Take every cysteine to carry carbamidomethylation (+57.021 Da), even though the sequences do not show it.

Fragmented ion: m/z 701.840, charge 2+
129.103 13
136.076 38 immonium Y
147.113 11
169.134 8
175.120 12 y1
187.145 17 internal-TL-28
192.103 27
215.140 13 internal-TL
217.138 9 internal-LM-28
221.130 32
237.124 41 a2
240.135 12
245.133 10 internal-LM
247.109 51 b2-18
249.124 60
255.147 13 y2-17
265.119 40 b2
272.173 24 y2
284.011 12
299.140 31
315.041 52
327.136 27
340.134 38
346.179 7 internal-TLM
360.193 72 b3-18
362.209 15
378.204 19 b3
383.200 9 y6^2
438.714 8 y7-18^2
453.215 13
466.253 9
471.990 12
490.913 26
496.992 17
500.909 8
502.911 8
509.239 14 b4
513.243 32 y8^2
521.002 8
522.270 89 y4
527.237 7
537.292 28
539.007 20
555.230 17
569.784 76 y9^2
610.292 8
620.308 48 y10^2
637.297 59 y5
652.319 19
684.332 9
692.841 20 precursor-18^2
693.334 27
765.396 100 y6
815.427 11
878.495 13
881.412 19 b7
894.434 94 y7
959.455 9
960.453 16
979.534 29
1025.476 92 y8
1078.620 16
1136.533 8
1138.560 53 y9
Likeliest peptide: YTLMEKDSYPR (confident)
PTMs: none | Elemental formula: C62H95N15O20S | Calculated monoisotopic mass: 1401.6599 Da | Backbone bonds with an ion: 9 of 10

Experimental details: The material is from Homo sapiens. How were the ions fragmented? By HCD.